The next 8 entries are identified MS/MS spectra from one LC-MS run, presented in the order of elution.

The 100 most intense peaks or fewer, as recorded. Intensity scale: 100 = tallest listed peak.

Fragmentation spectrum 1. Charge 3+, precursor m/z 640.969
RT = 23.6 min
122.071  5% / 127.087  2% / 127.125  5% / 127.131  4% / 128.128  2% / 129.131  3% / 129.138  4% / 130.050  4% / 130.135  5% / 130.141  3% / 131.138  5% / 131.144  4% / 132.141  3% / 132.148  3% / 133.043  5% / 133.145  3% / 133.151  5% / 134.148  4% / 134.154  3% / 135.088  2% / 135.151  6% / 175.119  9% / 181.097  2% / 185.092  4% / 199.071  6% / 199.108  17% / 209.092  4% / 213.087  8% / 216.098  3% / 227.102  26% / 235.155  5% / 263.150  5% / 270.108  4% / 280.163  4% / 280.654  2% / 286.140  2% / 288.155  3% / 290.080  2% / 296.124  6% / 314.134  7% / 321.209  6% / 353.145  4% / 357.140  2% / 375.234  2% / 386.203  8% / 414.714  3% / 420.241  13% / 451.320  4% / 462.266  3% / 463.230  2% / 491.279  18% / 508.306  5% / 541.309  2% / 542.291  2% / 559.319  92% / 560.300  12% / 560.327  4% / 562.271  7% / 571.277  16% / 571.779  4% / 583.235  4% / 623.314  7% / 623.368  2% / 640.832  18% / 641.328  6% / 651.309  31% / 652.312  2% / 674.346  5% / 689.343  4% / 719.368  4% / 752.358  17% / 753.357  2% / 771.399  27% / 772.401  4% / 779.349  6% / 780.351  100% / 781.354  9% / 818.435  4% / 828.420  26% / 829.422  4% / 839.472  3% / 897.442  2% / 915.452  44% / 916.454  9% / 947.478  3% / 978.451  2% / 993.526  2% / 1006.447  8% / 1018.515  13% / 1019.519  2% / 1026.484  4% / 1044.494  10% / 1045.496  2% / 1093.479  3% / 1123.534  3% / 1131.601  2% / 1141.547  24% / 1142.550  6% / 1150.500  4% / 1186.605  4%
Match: [TMTpro]-DAC[Carbamidomethyl]EPESGPDPSTVR (prob. 99%)
Annotated peaks: {"175.119": "y1", "375.234": "y3", "462.266": "y4", "559.319": "y5", "280.163": "y5++", "674.346": "y6", "771.399": "y7", "386.203": "y7++", "828.420": "y8", "414.714": "y8++", "915.452": "y9", "1044.494": "y10", "1141.547": "y11", "571.277": "y11++", "420.241": "b1", "491.279": "b2", "651.309": "b3", "780.351": "b4", "1006.447": "b6", "1093.479": "b7", "1150.500": "b8", "541.309": "y5-H2O", "542.291": "y5-NH3", "897.442": "y9-H2O", "1026.484": "y10-H2O", "1123.534": "y11-H2O", "562.271": "y11-H2O++", "623.314": "a3", "752.358": "a4", "978.451": "a6", "185.092": "PS internal", "199.108": "EP-CO internal", "209.092": "EP-H2O internal", "213.087": "PD internal", "227.102": "EP internal", "270.108": "GPD internal", "286.140": "PST internal", "288.155": "STV internal", "290.080": "C[Carbamidomethyl]E internal", "296.124": "PES-H2O internal", "314.134": "PES internal", "357.140": "SGPD internal", "583.235": "PESGPD internal", "133.043": "imm(C(cam))", "127.125": "reporter", "127.131": "reporter", "128.128": "reporter", "129.131": "reporter", "129.138": "reporter", "130.135": "reporter", "130.141": "reporter", "131.138": "reporter", "131.144": "reporter", "132.141": "reporter", "132.148": "reporter", "133.145": "reporter", "133.151": "reporter", "134.148": "reporter", "134.154": "reporter", "135.151": "reporter", "560.327": "y5 isotope", "571.779": "y11++ isotope", "652.312": "b3 isotope", "753.357": "a4 isotope", "772.401": "y7 isotope", "781.354": "b4 isotope", "829.422": "y8 isotope", "916.454": "y9 isotope", "1045.496": "y10 isotope", "1142.550": "y11 isotope"}

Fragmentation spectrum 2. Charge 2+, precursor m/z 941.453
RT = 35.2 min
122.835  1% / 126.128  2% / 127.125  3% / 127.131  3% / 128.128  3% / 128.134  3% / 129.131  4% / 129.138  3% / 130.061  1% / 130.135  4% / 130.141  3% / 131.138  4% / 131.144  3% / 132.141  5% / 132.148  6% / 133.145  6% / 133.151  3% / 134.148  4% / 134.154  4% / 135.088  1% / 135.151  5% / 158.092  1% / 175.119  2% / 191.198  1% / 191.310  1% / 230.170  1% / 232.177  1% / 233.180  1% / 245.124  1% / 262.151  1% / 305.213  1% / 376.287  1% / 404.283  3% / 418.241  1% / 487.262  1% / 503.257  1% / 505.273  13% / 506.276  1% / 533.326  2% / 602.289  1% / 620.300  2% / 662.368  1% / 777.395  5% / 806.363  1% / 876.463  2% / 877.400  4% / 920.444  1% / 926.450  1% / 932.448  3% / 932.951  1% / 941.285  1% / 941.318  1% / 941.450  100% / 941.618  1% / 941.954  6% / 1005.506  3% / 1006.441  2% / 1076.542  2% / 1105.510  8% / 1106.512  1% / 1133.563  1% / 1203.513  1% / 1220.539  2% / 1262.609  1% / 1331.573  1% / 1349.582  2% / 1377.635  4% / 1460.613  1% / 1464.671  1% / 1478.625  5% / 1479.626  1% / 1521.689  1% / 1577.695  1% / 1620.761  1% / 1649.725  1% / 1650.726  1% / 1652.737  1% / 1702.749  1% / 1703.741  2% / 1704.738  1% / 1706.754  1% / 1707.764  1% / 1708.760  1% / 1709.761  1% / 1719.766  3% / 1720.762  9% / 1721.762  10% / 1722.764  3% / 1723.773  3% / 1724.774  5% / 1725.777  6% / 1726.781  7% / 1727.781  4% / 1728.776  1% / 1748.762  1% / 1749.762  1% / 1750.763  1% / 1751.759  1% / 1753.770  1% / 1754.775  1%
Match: [TMTpro]-VEEDVEAGEDSGVSR (prob. 99%)
Annotated peaks: {"175.119": "y1", "262.151": "y2", "418.241": "y4", "505.273": "y5", "620.300": "y6", "806.363": "y8", "877.400": "y9", "1006.441": "y10", "1105.510": "y11", "1220.539": "y12", "1349.582": "y13", "1478.625": "y14", "404.283": "b1", "533.326": "b2", "662.368": "b3", "777.395": "b4", "876.463": "b5", "1005.506": "b6", "1076.542": "b7", "1133.563": "b8", "1262.609": "b9", "1377.635": "b10", "1464.671": "b11", "1521.689": "b12", "1620.761": "b13", "158.092": "y1-NH3", "245.124": "y2-NH3", "487.262": "y5-H2O", "602.289": "y6-H2O", "1203.513": "y12-NH3", "1331.573": "y13-H2O", "1460.613": "y14-H2O", "376.287": "a1", "932.448": "prec-H2O++", "941.450": "prec++", "305.213": "cleaved tag", "126.128": "reporter", "127.125": "reporter", "127.131": "reporter", "128.128": "reporter", "128.134": "reporter", "129.131": "reporter", "129.138": "reporter", "130.135": "reporter", "130.141": "reporter", "131.138": "reporter", "131.144": "reporter", "132.141": "reporter", "132.148": "reporter", "133.145": "reporter", "133.151": "reporter", "134.148": "reporter", "134.154": "reporter", "135.151": "reporter", "506.276": "y5 isotope", "932.951": "prec-H2O++ isotope", "941.954": "prec++ isotope", "1106.512": "y11 isotope", "1479.626": "y14 isotope"}

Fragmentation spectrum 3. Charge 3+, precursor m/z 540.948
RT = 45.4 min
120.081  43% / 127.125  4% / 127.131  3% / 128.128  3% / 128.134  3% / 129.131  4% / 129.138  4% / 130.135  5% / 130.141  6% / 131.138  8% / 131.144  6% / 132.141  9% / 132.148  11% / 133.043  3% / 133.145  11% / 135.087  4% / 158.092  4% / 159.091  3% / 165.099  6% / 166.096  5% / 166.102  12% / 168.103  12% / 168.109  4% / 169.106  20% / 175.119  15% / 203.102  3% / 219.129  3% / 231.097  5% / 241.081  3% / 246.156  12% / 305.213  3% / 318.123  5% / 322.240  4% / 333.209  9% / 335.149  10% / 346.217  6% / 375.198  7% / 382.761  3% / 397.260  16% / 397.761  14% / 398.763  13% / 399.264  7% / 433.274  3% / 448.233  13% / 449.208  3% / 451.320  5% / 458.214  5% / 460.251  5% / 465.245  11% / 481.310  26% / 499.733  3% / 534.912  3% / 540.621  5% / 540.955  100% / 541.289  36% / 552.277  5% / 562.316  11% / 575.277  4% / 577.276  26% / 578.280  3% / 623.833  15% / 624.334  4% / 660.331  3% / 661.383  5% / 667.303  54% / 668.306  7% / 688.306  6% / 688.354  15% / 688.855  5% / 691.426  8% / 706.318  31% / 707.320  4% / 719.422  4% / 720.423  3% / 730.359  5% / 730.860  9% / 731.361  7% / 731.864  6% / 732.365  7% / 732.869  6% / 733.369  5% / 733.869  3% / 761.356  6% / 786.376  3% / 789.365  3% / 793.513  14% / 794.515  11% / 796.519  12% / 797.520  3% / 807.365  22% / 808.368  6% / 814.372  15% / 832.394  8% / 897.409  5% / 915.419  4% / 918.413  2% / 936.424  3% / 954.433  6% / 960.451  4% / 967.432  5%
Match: [TMTpro]-QEVQAWDGEVR (prob. 90%)
Annotated peaks: {"175.119": "y1", "460.251": "y4", "575.277": "y5", "761.356": "y6", "832.394": "y7", "960.451": "y8", "433.274": "b1", "562.316": "b2", "661.383": "b3", "158.092": "y1-NH3", "159.091": "imm(W)", "305.213": "cleaved tag", "127.125": "reporter", "127.131": "reporter", "128.128": "reporter", "128.134": "reporter", "129.131": "reporter", "129.138": "reporter", "130.135": "reporter", "130.141": "reporter", "131.138": "reporter", "131.144": "reporter", "132.141": "reporter", "132.148": "reporter", "133.145": "reporter"}

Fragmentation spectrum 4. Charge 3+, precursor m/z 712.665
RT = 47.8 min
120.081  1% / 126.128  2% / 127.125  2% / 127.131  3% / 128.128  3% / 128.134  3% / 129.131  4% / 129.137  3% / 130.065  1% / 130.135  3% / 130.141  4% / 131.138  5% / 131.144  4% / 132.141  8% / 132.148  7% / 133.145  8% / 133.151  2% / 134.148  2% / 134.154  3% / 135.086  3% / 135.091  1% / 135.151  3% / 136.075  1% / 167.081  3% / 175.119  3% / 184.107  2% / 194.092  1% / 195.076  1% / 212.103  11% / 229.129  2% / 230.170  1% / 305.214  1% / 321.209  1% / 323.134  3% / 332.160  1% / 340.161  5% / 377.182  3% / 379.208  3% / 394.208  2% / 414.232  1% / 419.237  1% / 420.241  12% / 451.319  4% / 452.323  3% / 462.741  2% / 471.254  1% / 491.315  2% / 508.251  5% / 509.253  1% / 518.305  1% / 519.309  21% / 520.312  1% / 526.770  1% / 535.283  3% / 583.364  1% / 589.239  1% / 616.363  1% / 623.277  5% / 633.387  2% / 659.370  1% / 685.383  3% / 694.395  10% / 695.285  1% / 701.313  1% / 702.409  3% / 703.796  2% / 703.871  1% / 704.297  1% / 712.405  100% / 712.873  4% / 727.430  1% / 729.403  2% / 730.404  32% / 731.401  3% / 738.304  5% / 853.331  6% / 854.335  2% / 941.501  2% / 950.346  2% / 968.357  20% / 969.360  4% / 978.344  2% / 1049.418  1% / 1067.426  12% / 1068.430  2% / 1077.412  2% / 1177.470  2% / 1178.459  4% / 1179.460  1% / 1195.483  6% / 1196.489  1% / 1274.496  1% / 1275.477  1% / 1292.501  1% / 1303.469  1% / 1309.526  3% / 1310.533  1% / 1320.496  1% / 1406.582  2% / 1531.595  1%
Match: [TMTpro]-DVPNPNQVDDDDEGFR (prob. 99%)
Annotated peaks: {"175.119": "y1", "379.208": "y3", "508.251": "y4", "623.277": "y5", "738.304": "y6", "853.331": "y7", "968.357": "y8", "1067.426": "y9", "1195.483": "y10", "1309.526": "y11", "1406.582": "y12", "703.796": "y12++", "420.241": "b1", "519.309": "b2", "616.363": "b3", "730.404": "b4", "941.501": "b6", "950.346": "y8-H2O", "1049.418": "y9-H2O", "1177.470": "y10-H2O", "1178.459": "y10-NH3", "589.239": "y10-H2O++", "1292.501": "y11-NH3", "695.285": "y12-NH3++", "491.315": "a2", "702.409": "a4", "184.107": "PN-CO internal", "212.103": "PN internal", "340.161": "PNQ internal", "120.081": "imm(F)", "305.214": "cleaved tag", "126.128": "reporter", "127.125": "reporter", "127.131": "reporter", "128.128": "reporter", "128.134": "reporter", "129.131": "reporter", "129.137": "reporter", "130.135": "reporter", "130.141": "reporter", "131.138": "reporter", "131.144": "reporter", "132.141": "reporter", "132.148": "reporter", "133.145": "reporter", "133.151": "reporter", "134.148": "reporter", "134.154": "reporter", "135.151": "reporter", "509.253": "y4 isotope", "520.312": "b2 isotope", "704.297": "y12++ isotope", "731.401": "b4 isotope", "854.335": "y7 isotope", "969.360": "y8 isotope", "1068.430": "y9 isotope", "1179.460": "y10-NH3 isotope", "1196.489": "y10 isotope", "1310.533": "y11 isotope"}

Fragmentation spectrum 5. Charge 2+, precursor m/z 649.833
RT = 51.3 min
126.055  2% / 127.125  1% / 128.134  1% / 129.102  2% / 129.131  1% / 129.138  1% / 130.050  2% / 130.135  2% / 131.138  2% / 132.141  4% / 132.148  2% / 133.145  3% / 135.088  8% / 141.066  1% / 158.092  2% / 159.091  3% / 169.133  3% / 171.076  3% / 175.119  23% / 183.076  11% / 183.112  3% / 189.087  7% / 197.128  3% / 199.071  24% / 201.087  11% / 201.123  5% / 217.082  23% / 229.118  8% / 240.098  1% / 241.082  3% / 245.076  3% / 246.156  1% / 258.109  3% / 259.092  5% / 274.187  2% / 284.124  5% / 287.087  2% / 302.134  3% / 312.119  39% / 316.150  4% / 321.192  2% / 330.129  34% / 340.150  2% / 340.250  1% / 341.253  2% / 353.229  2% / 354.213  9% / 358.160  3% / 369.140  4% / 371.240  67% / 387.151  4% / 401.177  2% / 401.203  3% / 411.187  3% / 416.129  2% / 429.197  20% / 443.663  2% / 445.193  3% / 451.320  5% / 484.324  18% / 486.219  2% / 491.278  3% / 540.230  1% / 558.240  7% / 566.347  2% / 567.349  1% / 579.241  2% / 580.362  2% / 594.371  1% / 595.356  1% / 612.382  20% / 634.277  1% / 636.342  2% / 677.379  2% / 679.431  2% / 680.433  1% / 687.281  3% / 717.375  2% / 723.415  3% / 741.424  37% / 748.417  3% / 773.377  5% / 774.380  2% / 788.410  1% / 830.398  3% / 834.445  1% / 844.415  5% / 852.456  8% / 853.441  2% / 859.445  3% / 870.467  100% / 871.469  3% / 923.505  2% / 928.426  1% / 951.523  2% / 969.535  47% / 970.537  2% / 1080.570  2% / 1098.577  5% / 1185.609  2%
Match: [Acetyl]-ASEVEEQIPVR (prob. 99%)
Annotated peaks: {"175.119": "y1", "274.187": "y2", "371.240": "y3", "484.324": "y4", "612.382": "y5", "741.424": "y6", "870.467": "y7", "969.535": "y8", "1098.577": "y9", "1185.609": "y10", "201.087": "b2", "330.129": "b3", "429.197": "b4", "558.240": "b5", "687.281": "b6", "928.426": "b8", "158.092": "y1-NH3", "353.229": "y3-H2O", "354.213": "y3-NH3", "595.356": "y5-NH3", "723.415": "y6-H2O", "852.456": "y7-H2O", "853.441": "y7-NH3", "951.523": "y8-H2O", "1080.570": "y9-H2O", "183.076": "b2-H2O", "312.119": "b3-H2O", "411.187": "b4-H2O", "540.230": "b5-H2O", "302.134": "a3", "401.203": "a4", "169.133": "PV-CO internal", "189.087": "SE-CO internal", "197.128": "PV internal", "199.071": "SE-H2O internal", "201.123": "EV-CO internal", "217.082": "SE internal", "229.118": "EV internal", "240.098": "EQ-H2O internal", "241.082": "EE-H2O internal", "258.109": "EQ internal", "259.092": "EE internal", "316.150": "SEV internal", "340.150": "EVE-H2O internal", "358.160": "EVE internal", "369.140": "EEQ-H2O internal", "387.151": "EEQ internal", "445.193": "SEVE internal", "486.219": "VEEQ internal", "127.125": "reporter", "128.134": "reporter", "129.131": "reporter", "129.138": "reporter", "130.135": "reporter", "131.138": "reporter", "132.141": "reporter", "132.148": "reporter", "133.145": "reporter", "871.469": "y7 isotope", "970.537": "y8 isotope"}

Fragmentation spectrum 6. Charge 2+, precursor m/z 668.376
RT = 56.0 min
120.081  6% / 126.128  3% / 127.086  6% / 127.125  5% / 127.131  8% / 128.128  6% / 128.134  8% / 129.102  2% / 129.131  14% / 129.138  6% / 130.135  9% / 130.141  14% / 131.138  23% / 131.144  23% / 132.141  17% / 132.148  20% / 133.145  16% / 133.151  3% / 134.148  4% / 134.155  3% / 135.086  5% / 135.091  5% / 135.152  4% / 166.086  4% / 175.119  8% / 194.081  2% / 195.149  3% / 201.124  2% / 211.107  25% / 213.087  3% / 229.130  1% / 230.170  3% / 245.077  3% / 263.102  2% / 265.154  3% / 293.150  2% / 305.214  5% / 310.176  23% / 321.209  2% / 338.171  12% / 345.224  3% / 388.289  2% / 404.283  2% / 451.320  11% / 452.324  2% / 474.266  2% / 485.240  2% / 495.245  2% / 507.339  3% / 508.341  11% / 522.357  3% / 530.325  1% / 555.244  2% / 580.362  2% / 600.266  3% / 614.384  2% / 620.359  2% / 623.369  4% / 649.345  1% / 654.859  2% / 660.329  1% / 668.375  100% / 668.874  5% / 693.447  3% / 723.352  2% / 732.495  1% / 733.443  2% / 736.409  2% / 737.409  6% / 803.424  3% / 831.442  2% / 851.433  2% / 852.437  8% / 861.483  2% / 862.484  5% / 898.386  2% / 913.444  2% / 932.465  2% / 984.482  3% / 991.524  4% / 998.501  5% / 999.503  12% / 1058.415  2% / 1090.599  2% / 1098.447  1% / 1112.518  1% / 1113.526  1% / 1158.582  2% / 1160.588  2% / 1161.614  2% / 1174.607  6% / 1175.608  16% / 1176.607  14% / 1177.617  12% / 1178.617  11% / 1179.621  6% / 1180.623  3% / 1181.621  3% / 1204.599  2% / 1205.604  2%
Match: [TMTpro]-VESLEEVAR (prob. 90%)
Annotated peaks: {"175.119": "y1", "345.224": "y3", "474.266": "y4", "803.424": "y7", "932.465": "y8", "404.283": "b1", "620.359": "b3", "733.443": "b4", "862.484": "b5", "991.524": "b6", "1090.599": "b7", "229.130": "y2-NH3", "293.150": "y5-H2O++", "668.375": "prec++", "305.214": "cleaved tag", "126.128": "reporter", "127.125": "reporter", "127.131": "reporter", "128.128": "reporter", "128.134": "reporter", "129.131": "reporter", "129.138": "reporter", "130.135": "reporter", "130.141": "reporter", "131.138": "reporter", "131.144": "reporter", "132.141": "reporter", "132.148": "reporter", "133.145": "reporter", "133.151": "reporter", "134.148": "reporter", "134.155": "reporter", "135.152": "reporter", "668.874": "prec++ isotope"}

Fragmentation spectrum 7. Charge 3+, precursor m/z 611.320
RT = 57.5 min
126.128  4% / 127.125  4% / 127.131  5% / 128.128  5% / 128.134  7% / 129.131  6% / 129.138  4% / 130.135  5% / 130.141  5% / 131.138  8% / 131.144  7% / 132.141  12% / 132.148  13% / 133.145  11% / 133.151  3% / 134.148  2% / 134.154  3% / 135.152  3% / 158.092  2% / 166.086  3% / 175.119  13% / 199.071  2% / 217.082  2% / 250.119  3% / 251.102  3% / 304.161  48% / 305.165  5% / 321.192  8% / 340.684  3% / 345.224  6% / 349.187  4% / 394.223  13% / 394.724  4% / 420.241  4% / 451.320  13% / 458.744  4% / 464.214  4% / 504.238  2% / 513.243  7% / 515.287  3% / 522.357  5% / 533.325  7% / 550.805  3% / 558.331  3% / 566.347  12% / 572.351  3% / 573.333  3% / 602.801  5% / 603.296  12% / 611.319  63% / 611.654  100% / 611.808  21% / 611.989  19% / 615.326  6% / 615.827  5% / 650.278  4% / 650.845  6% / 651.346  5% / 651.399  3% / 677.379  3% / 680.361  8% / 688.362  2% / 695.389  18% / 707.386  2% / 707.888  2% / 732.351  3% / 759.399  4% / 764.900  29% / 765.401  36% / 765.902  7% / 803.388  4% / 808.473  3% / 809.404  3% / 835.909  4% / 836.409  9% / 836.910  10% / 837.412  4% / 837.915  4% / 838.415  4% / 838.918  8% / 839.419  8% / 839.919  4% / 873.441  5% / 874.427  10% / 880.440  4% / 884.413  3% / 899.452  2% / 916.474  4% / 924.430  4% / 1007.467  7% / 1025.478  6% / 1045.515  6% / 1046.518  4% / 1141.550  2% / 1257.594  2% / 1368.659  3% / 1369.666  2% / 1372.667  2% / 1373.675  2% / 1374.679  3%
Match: [TMTpro]-RNPDELAEALDER (prob. 99%)
Annotated peaks: {"175.119": "y1", "304.161": "y2", "732.351": "y6", "803.388": "y7", "1045.515": "y9", "1257.594": "y11", "394.223": "b4++", "916.474": "b5", "458.744": "b5++", "515.287": "b6++", "550.805": "b7++", "615.326": "b8++", "650.845": "b9++", "707.386": "b10++", "764.900": "b11++", "158.092": "y1-NH3", "558.331": "b2-NH3", "899.452": "b5-NH3", "611.319": "prec+++", "126.128": "reporter", "127.125": "reporter", "127.131": "reporter", "128.128": "reporter", "128.134": "reporter", "129.131": "reporter", "129.138": "reporter", "130.135": "reporter", "130.141": "reporter", "131.138": "reporter", "131.144": "reporter", "132.141": "reporter", "132.148": "reporter", "133.145": "reporter", "133.151": "reporter", "134.148": "reporter", "134.154": "reporter", "135.152": "reporter", "305.165": "y2 isotope", "394.724": "b4++ isotope", "611.654": "prec+++ isotope", "611.989": "prec+++ 2nd isotope", "615.827": "b8++ isotope", "651.346": "b9++ isotope", "707.888": "b10++ isotope", "765.401": "b11++ isotope", "765.902": "b11++ 2nd isotope", "1046.518": "y9 isotope"}

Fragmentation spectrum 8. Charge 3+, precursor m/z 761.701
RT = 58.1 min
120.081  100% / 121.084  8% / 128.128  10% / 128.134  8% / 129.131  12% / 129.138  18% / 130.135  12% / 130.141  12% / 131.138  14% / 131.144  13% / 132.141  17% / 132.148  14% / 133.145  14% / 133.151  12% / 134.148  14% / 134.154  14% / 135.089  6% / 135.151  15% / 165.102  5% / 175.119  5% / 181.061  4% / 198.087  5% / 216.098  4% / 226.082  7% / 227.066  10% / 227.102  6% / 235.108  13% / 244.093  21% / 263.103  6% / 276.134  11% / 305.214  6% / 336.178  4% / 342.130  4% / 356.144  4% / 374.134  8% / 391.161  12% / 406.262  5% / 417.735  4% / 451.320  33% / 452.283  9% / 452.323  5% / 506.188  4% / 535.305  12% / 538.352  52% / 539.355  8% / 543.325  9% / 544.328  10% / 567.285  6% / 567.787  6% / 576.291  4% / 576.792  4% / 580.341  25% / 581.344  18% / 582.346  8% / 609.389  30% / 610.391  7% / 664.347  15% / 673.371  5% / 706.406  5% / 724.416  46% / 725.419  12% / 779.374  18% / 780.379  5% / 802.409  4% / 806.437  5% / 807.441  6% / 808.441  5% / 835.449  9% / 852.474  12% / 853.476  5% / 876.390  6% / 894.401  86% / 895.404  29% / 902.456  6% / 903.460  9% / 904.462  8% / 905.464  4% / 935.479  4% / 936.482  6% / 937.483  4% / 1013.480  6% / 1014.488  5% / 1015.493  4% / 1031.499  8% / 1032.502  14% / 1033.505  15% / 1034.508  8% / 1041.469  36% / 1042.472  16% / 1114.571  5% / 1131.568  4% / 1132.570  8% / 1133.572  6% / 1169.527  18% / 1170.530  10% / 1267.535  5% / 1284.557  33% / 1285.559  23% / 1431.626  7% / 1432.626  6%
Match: [TMTpro]-TEEDDFQDFQDASK[TMTpro] (prob. 99%)
Annotated peaks: {"451.320": "y1", "538.352": "y2", "609.389": "y3", "724.416": "y4", "852.474": "y5", "1114.571": "y7", "406.262": "b1", "535.305": "b2", "664.347": "b3", "779.374": "b4", "894.401": "b5", "1041.469": "b6", "1169.527": "b7", "1284.557": "b8", "1431.626": "b9", "706.406": "y4-H2O", "835.449": "y5-NH3", "417.735": "y5-H2O++", "876.390": "b5-H2O", "1267.535": "b8-NH3", "1013.480": "a6", "216.098": "QD-CO internal", "235.108": "DF-CO internal", "244.093": "QD internal", "263.103": "DF internal", "276.134": "FQ internal", "391.161": "DFQ internal", "506.188": "DDFQ internal", "120.081": "imm(F)", "305.214": "cleaved tag", "128.128": "reporter", "128.134": "reporter", "129.131": "reporter", "129.138": "reporter", "130.135": "reporter", "130.141": "reporter", "131.138": "reporter", "131.144": "reporter", "132.141": "reporter", "132.148": "reporter", "133.145": "reporter", "133.151": "reporter", "134.148": "reporter", "134.154": "reporter", "135.151": "reporter", "121.084": "imm(F) isotope", "452.323": "y1 isotope", "539.355": "y2 isotope", "610.391": "y3 isotope", "725.419": "y4 isotope", "780.379": "b4 isotope", "853.476": "y5 isotope", "895.404": "b5 isotope", "1014.488": "a6 isotope", "1015.493": "a6 2nd isotope", "1042.472": "b6 isotope", "1170.530": "b7 isotope", "1285.559": "b8 isotope", "1432.626": "b9 isotope"}
Apparently also in the isolation window: [TMTpro]-FQPEENTVETEEPLSAR, charge 3, m/z 760.72; its peaks: y1 175.119, y5 543.325, b2 580.341, b4 806.437, y8 902.456, b5 935.479, y9 1031.499

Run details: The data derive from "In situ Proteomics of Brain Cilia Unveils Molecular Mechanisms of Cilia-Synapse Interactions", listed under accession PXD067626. The sample originates from Mus musculus. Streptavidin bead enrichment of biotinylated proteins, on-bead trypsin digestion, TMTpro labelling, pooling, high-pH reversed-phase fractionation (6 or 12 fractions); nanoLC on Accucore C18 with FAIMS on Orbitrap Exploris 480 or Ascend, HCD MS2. Conditions of this sample: extract: streptavidin-enriched biotinylated proteins; fraction: fraction 1. The digestion used trypsin. Tandem mass spectra were obtained by HCD.